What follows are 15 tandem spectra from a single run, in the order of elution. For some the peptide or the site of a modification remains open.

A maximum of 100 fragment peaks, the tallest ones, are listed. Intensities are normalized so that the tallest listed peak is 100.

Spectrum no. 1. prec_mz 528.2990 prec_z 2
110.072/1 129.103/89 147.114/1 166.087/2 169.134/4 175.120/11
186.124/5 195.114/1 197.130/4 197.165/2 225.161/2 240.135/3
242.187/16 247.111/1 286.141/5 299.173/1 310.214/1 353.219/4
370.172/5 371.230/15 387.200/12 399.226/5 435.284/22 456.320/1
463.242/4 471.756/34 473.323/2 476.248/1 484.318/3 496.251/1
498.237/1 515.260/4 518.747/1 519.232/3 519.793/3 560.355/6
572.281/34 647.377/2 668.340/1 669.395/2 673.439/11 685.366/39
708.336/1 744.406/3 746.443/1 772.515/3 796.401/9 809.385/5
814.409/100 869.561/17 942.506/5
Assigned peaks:
175.120 y1
225.161 b2-NH3
242.187 b2
299.173 int LGQ
353.219 b3-H2O
370.172 y3-NH3
371.230 b3
387.200 y3
456.320 a4
463.242 y8-NH3++
471.756 y8++
484.318 b4
498.237 y4-NH3
515.260 y4
572.281 y5
668.340 y6-NH3
669.395 b6
685.366 y6
796.401 y7-H2O
814.409 y7
942.506 y8
Ranked matches:
1. LKELGQPDR - 99%
Likely also present: GKPVISGLKR (2+, m/z 527.84): b2 186.124, y4 473.323, y5 560.355, y6 673.439, y8 869.561

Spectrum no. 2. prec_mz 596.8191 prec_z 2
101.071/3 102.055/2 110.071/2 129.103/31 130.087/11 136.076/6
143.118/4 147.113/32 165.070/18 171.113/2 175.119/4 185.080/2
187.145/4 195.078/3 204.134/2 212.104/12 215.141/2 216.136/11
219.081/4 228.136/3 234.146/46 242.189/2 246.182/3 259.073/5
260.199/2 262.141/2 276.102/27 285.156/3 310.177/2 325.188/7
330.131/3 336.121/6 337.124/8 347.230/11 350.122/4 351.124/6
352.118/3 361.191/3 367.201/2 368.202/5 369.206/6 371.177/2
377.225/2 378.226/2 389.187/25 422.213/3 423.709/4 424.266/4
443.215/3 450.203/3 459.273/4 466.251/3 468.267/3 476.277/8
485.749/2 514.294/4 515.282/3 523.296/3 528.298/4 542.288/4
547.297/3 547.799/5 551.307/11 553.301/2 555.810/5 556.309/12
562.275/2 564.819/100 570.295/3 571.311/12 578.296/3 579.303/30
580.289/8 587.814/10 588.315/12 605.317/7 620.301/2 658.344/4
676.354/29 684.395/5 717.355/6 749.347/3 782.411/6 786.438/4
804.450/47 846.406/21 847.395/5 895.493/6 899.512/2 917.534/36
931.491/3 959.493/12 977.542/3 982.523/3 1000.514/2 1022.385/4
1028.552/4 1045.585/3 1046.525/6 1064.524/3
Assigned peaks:
101.071 immonium Q
102.055 immonium E
129.103 y1-H2O
130.087 y1-NH3
147.113 y1
212.104 b2-CH4SO
216.136 y2-H2O
234.146 y2
242.189 int IK
259.073 b2-NH3
276.102 b2
325.188 b3-CH4SO
330.131 int AEE
347.230 y3
361.191 a3
371.177 b3-H2O
389.187 b3
423.709 b7++
443.215 int AEEI
459.273 y8++
476.277 y4
514.294 y9-H2O++
523.296 y9++
564.819 parent-CH4SO++
587.814 parent-H2O++
588.315 b5
605.317 y5
658.344 y6-H2O
676.354 y6
782.411 b7-CH4SO
786.438 y7-H2O
804.450 y7
846.406 b7
895.493 b8-CH4SO
917.534 y8
931.491 a8
959.493 b8
982.523 b9-CH4SO
1045.585 y9
1046.525 b9
Ranked matches:
1. M(+15.99)QIKAEEISK - 99%

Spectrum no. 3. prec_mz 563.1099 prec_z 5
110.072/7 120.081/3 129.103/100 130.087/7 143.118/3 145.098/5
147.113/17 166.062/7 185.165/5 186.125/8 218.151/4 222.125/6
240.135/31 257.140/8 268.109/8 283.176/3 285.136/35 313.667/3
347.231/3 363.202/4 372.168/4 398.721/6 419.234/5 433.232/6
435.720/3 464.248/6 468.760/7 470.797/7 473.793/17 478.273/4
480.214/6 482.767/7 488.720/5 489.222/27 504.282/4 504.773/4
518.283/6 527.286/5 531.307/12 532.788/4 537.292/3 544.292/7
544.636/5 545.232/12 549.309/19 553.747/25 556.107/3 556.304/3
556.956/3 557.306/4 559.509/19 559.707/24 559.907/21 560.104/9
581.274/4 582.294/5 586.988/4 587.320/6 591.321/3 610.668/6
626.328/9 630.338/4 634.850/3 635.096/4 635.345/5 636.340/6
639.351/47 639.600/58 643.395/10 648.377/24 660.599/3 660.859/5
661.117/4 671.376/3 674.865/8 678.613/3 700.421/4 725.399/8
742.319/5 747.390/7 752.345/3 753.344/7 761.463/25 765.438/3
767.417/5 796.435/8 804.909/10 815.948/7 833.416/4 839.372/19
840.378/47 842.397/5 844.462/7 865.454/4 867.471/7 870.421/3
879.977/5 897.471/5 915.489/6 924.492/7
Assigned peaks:
129.103 y1-H2O
130.087 y1-NH3
147.113 y1
240.135 b2-H2O
283.176 int PGK
347.231 y3
433.232 b8-H2O++
473.793 y9++
478.273 y4
482.767 b9-H2O++
518.283 b10-H2O++
527.286 b10++
531.307 y10++
549.309 y5
559.509 parent-H2O^5
559.707 parent-NH3^5
559.907 parent-NH3^5 M+1
560.104 parent-NH3^5 M+2
586.988 y18+++
587.320 y18+++ M+1
591.321 b12++
610.668 y19+++
626.328 int PSRGEV
648.377 y6
674.865 y13++
761.463 y7
767.417 y15++
815.948 y16++
844.462 y17++
865.454 b8-H2O
879.977 y18++
915.489 y19++
Ranked matches:
1. EKPSRGEVVAAGPGKTADDGKLVAMTVK - 99%

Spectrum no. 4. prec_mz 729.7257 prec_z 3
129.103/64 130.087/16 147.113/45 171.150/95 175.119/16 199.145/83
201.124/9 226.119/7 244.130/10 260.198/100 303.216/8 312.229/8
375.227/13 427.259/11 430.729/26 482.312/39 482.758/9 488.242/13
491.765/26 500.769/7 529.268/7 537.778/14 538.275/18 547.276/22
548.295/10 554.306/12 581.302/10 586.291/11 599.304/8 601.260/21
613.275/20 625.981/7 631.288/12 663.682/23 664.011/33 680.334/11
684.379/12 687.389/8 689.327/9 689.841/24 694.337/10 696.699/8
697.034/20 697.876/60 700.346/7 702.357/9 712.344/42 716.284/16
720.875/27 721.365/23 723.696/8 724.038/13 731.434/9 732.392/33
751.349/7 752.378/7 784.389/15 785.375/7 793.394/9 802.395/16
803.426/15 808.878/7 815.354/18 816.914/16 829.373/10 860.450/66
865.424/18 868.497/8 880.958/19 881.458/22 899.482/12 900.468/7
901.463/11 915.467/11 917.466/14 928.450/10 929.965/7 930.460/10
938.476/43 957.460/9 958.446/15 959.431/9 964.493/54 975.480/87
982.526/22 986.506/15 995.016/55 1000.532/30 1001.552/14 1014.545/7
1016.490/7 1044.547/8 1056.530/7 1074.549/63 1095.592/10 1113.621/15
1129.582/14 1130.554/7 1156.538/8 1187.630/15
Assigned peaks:
129.103 y1-H2O
130.087 y1-NH3
147.113 y1
171.150 a2
199.145 b2
244.130 int DK
260.198 y2
312.229 b3
375.227 y3
427.259 b4
430.729 y9++
488.242 y10++
491.765 b9-H2O++
500.769 b9++
529.268 y5-H2O
537.778 y11++
538.275 y11++ M+1
547.276 y5
625.981 y18+++
663.682 y19+++
664.011 y19+++ M+1
696.699 y20+++
732.392 y7
803.426 y8
816.914 y16++
860.450 y9
880.958 y17++
881.458 y17++ M+1
899.482 b8
929.965 y18-NH3++
930.460 y18-NH3++ M+1
938.476 y18++
957.460 y10-H2O
958.446 y10-NH3
964.493 b19++
975.480 y10
982.526 b9-H2O
986.506 y19-NH3++
995.016 y19++
1000.532 b9
1044.547 y20++
1056.530 y11-H2O
1074.549 y11
1113.621 b10
1187.630 y12
Ranked matches:
1. VVIDKENTTIVDGAGKGDDIK - 99%

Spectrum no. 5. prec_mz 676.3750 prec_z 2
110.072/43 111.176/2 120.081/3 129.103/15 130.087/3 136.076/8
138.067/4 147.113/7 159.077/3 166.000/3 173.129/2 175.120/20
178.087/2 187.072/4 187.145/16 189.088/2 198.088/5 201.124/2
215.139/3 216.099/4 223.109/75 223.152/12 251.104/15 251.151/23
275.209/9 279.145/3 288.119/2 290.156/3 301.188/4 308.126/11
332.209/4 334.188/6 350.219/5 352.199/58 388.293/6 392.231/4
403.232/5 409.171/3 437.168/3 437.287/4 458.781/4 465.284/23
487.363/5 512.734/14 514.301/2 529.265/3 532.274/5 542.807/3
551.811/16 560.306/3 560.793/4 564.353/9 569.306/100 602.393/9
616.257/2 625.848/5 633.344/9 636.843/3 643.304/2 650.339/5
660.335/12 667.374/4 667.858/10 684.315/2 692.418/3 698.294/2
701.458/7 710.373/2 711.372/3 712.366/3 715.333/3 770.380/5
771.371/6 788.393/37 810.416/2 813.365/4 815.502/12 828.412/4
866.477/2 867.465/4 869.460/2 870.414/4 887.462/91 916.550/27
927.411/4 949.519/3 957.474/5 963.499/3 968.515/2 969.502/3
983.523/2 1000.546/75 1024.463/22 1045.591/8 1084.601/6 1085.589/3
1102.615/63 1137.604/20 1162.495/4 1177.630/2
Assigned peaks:
110.072 immonium H
175.120 y1
187.145 a2
215.139 b2
251.151 int LH
334.188 b3-H2O
350.219 int HLV
352.199 b3
403.232 y3
437.287 a4
465.284 b4
532.274 y4
560.306 y9-H2O++
560.793 y9-NH3++
564.353 b5
569.306 y9++
625.848 y10++
643.304 y5-NH3
660.335 y5
667.374 parent-H2O++
667.858 parent-NH3++
692.418 b6
770.380 y6-H2O
771.371 y6-NH3
788.393 y6
887.462 y7
949.519 b8
983.523 y8-NH3
1000.546 y8
1137.604 y9
1177.630 b10
Ranked matches:
1. TLHLVQQELDR - 99%

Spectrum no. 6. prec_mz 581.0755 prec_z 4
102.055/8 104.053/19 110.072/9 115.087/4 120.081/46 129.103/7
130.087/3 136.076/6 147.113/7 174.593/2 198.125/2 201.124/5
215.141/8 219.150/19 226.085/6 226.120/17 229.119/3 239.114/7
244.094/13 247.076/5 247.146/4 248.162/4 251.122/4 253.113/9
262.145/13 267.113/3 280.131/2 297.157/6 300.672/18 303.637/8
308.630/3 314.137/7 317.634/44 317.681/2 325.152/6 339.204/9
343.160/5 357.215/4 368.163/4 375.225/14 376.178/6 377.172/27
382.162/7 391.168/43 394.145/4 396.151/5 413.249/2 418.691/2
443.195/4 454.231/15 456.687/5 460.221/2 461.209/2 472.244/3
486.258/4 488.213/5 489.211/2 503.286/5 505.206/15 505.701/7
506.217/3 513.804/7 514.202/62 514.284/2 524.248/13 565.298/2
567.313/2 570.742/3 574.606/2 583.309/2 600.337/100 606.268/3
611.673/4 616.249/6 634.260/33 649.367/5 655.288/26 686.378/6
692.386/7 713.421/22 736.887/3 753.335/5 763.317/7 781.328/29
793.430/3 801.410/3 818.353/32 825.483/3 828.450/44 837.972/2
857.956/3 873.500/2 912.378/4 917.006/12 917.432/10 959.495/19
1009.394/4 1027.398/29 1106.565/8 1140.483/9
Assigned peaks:
102.055 immonium E
110.072 immonium H
120.081 immonium F
129.103 y1-H2O
130.087 y1-NH3
147.113 y1
219.150 a2
247.146 b2
248.162 y2
413.249 y7++
514.284 b10-NH3++
611.673 y17+++
649.367 y18+++
692.386 y19+++
825.483 y7
837.972 y15++
873.500 y16++
917.006 y17++
Ranked matches:
1. FVEISAAGLRESHVHDVIITK - 90%
Likely also present: HTHEEFMDLPQIDK (3+, m/z 580.61): b2 239.114, y3 375.225, y4 503.286, y5 600.337, b5 634.260, y6 713.421, b6 781.328, y7 828.450, b7 912.378, y8 959.495, b8 1027.398, y9 1106.565, b9 1140.483

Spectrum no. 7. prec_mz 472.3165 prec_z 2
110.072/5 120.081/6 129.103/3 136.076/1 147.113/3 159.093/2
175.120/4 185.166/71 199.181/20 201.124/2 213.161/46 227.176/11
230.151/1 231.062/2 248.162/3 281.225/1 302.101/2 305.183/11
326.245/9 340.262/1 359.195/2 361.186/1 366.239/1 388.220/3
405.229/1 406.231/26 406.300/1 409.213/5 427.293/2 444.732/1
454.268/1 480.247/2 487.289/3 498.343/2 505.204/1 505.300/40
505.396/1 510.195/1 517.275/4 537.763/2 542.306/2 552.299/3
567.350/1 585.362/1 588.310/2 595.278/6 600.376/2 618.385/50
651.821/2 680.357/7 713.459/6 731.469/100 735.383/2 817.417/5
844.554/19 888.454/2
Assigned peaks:
129.103 y1-H2O
147.113 y1
185.166 a2
201.124 int VT
213.161 b2
230.151 y2-H2O
248.162 y2
305.183 y3
326.245 b3
340.262 int LLI
359.195 int VTGT
366.239 y7++
388.220 y4-H2O
406.231 y4
427.293 int LIVT
487.289 y5-H2O
505.300 y5
600.376 y6-H2O
618.385 y6
713.459 y7-H2O
731.469 y7
844.554 y8
Ranked matches:
1. VLLIVTGTK - 99%
Likely also present: LIDDAAHQFMVR (3+, m/z 472.58): y1 175.120, b2 227.176, y3 405.229, y4 552.299, y5 680.357, y6 817.417, y7 888.454

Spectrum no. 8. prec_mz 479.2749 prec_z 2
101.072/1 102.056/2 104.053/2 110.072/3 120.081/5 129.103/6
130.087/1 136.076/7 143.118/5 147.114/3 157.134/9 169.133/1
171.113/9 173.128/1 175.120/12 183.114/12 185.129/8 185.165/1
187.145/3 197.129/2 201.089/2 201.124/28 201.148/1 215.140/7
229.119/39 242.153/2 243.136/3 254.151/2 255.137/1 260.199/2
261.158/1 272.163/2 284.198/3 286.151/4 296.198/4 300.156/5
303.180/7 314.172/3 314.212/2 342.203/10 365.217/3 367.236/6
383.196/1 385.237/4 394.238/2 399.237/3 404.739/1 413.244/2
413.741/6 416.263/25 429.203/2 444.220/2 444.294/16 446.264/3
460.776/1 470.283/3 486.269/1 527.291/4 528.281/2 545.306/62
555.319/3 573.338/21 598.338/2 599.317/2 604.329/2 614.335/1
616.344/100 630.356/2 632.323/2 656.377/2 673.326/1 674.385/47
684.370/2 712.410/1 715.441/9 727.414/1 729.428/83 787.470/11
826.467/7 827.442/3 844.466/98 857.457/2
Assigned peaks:
101.072 immonium Q
102.056 immonium E
157.134 int LA-CO
175.120 y1
185.129 int LA
201.089 int AE
201.124 a2
215.140 int EL-CO
229.119 b2
243.136 int EL
286.151 y2-NH3
300.156 int DLA
303.180 y2
314.172 int LAE
314.212 a3
342.203 b3
365.217 y6++
399.237 y3-NH3
413.244 b4
416.263 y3
429.203 int DLAE
527.291 y4-H2O
528.281 y4-NH3
545.306 y4
598.338 y5-H2O
599.317 y5-NH3
616.344 y5
729.428 y6
Ranked matches:
1. LDLAELQR - 99%

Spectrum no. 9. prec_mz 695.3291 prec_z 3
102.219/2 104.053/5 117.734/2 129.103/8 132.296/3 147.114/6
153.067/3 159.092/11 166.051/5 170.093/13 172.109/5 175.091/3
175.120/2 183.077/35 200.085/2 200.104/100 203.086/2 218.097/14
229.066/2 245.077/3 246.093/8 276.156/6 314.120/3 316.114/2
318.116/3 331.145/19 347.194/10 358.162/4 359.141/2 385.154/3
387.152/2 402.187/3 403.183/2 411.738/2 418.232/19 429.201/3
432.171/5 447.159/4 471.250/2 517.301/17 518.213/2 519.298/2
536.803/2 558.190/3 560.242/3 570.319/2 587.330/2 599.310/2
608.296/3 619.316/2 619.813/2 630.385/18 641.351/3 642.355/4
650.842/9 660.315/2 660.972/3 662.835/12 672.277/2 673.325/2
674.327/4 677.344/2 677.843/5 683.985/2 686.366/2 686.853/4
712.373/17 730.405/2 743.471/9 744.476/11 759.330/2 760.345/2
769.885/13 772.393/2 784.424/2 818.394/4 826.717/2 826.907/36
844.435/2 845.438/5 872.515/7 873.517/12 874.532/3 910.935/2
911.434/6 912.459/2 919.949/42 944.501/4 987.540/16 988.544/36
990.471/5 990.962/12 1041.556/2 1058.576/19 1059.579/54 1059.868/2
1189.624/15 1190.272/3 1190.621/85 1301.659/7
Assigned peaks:
104.053 immonium M
159.092 immonium W
175.120 y1
218.097 a2
229.066 b2-NH3
246.093 b2
411.738 y7++
432.171 b3
619.316 y11++
619.813 y11++ M+1
662.835 y12++
712.373 y13++
769.885 y14++
818.394 y15-NH3++
826.907 y15++
910.935 y16-H2O++
911.434 y16-NH3++
919.949 y16++
Ranked matches:
1. NMWNDVSNTAEYGGLTRR - 90%
Likely also present: AQMADEIIVAAEK (2+, m/z 694.86): y1 147.114, b2 200.104, y2 276.156, b3 331.145, y3 347.194, y4 418.232, y5 517.301, y6 630.385, y7 743.471, y8 872.515, y9 987.540, y10 1058.576, y11 1189.624

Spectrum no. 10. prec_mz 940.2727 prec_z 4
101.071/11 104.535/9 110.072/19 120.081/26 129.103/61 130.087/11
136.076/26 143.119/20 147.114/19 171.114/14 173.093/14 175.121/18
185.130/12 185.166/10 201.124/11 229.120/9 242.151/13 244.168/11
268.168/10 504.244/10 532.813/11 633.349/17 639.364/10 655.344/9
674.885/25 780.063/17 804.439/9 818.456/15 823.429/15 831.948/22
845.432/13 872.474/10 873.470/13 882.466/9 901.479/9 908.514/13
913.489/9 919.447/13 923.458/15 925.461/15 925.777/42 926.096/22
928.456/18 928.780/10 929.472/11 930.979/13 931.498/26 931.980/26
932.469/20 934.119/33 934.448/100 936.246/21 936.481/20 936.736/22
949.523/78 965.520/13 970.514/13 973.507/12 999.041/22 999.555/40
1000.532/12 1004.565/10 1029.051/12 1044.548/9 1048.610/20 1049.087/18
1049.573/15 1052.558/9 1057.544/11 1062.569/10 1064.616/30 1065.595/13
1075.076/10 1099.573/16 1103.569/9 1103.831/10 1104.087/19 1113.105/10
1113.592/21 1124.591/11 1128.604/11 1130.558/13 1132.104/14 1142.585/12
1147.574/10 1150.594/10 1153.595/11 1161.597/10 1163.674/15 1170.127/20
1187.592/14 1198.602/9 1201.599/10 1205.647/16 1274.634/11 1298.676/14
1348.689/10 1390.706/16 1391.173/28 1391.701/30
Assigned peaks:
110.072 immonium H
175.121 y1
532.813 b10++
633.349 y18+++
639.364 b12++
674.885 b13++
823.429 b16-NH3++
831.948 b16++
872.474 y16++
908.514 b8
949.523 y18++
970.514 b19-H2O++
999.041 y19++
999.555 b20-NH3++
1064.616 b10
1104.087 y21-H2O++
1113.105 y21++
1124.591 b22-NH3++
1161.597 y22-NH3++
1163.674 b11
1170.127 y22++
1205.647 y23++
Ranked matches:
1. EELARPLVGVVNAANEVVPGHIHLDDIAEAVKAGVR - 90%

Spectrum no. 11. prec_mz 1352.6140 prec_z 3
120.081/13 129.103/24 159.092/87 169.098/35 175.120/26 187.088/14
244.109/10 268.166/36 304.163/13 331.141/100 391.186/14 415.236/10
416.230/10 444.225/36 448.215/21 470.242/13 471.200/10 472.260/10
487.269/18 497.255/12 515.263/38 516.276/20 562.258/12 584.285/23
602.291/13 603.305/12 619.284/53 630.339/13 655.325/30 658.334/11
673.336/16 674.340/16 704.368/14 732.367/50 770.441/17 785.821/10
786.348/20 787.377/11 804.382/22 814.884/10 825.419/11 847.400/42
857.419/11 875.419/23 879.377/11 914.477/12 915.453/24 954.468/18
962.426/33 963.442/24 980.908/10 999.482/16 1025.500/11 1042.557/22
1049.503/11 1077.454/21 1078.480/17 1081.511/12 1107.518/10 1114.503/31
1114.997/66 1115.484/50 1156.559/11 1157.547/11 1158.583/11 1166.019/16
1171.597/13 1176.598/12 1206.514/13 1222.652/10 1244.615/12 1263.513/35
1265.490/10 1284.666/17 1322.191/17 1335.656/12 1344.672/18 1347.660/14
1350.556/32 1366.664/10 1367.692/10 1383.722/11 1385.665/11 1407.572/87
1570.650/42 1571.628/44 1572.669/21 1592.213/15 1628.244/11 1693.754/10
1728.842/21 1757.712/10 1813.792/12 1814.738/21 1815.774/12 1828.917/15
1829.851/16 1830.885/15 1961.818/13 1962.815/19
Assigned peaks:
120.081 immonium F
159.092 immonium W
169.098 int PA
175.120 y1
244.109 int GW
268.166 int PAV
304.163 y2
331.141 b3
415.236 int PAVF
416.230 a4
444.225 b4
448.215 y4
472.260 int PAVFG
487.269 a5
497.255 b5-H2O
515.263 b5
562.258 y5
584.285 b6-H2O
602.291 b6
619.284 y6
655.325 b7-H2O
658.334 int PAVFGW
673.336 b7
732.367 y7
785.821 y15++
786.348 b8-H2O
804.382 b8
814.884 b15++
847.400 y8
875.419 b9
954.468 b18-H2O++
962.426 b10
963.442 b18++
980.908 y18++
1077.454 y10
1263.513 y12
1350.556 y13
1366.664 b13
1407.572 y14
1570.650 y15
Ranked matches:
1. SGWLASAMASYKLDM(+15.99)VTPAVFGWYGSGEDDDLGNGSER - 99%

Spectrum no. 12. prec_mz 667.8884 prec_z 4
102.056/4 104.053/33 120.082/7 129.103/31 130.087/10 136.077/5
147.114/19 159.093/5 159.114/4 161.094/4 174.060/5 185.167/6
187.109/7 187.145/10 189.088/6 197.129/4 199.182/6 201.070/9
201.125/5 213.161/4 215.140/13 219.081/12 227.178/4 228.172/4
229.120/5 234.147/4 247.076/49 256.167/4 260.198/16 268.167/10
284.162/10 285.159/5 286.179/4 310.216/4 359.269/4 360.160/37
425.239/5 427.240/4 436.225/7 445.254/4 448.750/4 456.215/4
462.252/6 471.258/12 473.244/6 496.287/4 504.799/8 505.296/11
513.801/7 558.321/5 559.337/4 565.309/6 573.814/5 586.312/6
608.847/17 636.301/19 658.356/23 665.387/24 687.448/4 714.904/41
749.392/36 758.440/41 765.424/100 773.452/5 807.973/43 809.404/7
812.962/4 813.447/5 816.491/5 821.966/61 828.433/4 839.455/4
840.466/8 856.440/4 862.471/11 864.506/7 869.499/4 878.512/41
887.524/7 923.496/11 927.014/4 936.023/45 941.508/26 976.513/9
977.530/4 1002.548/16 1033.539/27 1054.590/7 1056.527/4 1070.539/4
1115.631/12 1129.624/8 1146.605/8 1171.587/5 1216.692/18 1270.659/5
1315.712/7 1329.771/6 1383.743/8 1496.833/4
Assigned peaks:
102.056 immonium E
129.103 y1-H2O
130.087 y1-NH3
147.114 y1
159.114 y3++
228.172 b2
260.198 y2
268.167 int VSV-H2O
285.159 int IGGG
286.179 int VSV
310.216 b3-NH3
425.239 b4-NH3
462.252 b10-H2O++
471.258 b10++
558.321 y10++
608.847 y11++
665.387 y12++
687.448 y6
758.440 y14++
807.973 y15++
816.491 y7
840.466 b9
864.506 y16++
887.524 y8
923.496 b10-H2O
927.014 b19++
941.508 b10
1002.548 y9
1054.590 b11
1115.631 y10
1216.692 y11
1329.771 y12
Ranked matches:
1. VKVDIGGGNTIVSVITLDAEKELGLK - 99%
Likely also present: MDLLTLWNLEREEVLK (3+, m/z 668.03): b2 247.076, y3 359.269, b3 360.160, b4 473.244, y6 773.452, y9 1129.624, y10 1315.712

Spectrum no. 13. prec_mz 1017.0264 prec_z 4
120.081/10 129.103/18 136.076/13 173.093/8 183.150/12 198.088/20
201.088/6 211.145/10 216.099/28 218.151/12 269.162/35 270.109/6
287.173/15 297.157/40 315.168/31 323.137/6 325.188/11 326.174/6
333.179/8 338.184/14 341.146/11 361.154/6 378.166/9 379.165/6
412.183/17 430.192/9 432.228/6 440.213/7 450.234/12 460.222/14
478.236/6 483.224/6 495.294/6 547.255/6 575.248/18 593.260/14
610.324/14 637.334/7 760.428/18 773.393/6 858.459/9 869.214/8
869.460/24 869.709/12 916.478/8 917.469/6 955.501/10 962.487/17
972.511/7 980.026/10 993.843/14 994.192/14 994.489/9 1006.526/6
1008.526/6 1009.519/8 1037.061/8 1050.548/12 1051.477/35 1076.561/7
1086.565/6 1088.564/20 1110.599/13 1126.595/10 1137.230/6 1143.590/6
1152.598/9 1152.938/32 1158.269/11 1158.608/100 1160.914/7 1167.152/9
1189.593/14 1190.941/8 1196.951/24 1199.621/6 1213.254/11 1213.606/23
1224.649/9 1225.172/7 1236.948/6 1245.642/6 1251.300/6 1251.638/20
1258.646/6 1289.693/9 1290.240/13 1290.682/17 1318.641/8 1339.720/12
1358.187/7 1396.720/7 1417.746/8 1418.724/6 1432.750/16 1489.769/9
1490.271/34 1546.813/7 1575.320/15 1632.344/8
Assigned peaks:
120.081 immonium F
129.103 y1-H2O
136.076 immonium Y
198.088 b3-H2O
216.099 b3
218.151 y2
287.173 a4
297.157 b4-H2O
315.168 b4
325.188 int PLN
326.174 int DPL
333.179 y3
378.166 int VYD
440.213 y12+++
450.234 a5
460.222 b5-H2O
478.236 b5
495.294 int PLNGI
575.248 b6-H2O
593.260 b6
610.324 int PLNGID
760.428 y7
858.459 y16++
916.478 b26+++
962.487 y9
980.026 y18++
1158.269 y32+++
1189.593 y11
1289.693 y23++
1318.641 y12
1417.746 y13
1489.769 y27++
Ranked matches:
1. GGTVYDPLNGIDGEVMDIFIKDGKIVENLSDGELKDAK - 90%

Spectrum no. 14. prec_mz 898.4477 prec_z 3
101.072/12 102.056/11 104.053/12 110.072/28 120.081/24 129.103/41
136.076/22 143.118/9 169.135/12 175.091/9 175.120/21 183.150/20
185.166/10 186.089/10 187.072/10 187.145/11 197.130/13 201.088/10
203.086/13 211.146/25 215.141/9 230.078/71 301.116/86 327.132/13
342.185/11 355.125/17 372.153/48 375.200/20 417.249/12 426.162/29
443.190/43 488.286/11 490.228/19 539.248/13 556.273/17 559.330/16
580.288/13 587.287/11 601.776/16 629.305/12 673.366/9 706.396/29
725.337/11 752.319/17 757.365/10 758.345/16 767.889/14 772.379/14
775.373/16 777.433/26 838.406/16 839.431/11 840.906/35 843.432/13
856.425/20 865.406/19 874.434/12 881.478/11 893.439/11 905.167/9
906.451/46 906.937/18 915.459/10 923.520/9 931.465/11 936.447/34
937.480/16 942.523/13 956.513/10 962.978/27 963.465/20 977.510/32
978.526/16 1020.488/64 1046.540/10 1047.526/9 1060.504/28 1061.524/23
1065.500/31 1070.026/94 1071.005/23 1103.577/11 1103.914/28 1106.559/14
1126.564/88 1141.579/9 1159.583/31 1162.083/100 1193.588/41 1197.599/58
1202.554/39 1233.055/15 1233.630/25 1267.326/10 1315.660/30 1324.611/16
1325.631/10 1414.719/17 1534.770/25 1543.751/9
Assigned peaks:
102.056 immonium E
104.053 immonium M
120.081 immonium F
175.120 y1
342.185 int PLM
417.249 y3
488.286 y4
559.330 y5
587.287 b5
629.305 int PLMSEA
706.396 y6
757.365 b7-H2O
758.345 b7-NH3
767.889 y14++
775.373 b7
777.433 y7
856.425 b8-H2O
874.434 b8
931.465 b9
977.510 y9
1060.504 b10
1106.559 y10
1159.583 b11
1193.588 y11
1534.770 y14
Ranked matches:
1. NPFDLSTVGEVPLMSEAEAFAALER - 99%

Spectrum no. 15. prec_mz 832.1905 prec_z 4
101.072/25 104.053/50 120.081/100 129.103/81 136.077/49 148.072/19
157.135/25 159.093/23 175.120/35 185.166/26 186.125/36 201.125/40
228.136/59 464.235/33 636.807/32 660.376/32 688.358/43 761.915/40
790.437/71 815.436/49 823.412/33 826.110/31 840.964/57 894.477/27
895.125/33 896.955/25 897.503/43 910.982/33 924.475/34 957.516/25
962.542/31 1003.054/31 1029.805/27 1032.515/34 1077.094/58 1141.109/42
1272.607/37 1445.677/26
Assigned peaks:
104.053 immonium M
120.081 immonium F
175.120 y1
636.807 b11++
688.358 y6
761.915 y14++
790.437 y15++
823.412 b14++
840.964 y16++
897.503 y17++
924.475 y8
1141.109 y21-NH3++
1272.607 b11
Ranked matches:
1. MTLHDLFVADEIFITGTAAELIHVVEIDGR - 45%
2. MTLHDLFVADEIFITGTAAELIHVVELDGR - 45%
The sequence fits with Ile and with Leu.

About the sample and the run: Species in the dataset: Nitratidesulfovibrio vulgaris str. Hildenborough and Methanococcus maripaludis S2. Sample conditions: material: whole cells; medium: CCMA medium, anaerobic, 37 °C; time: stationary phase. Proteolysis was carried out with trypsin. Instrument used: Orbitrap Exploris 480. Fragmentation used: HCD.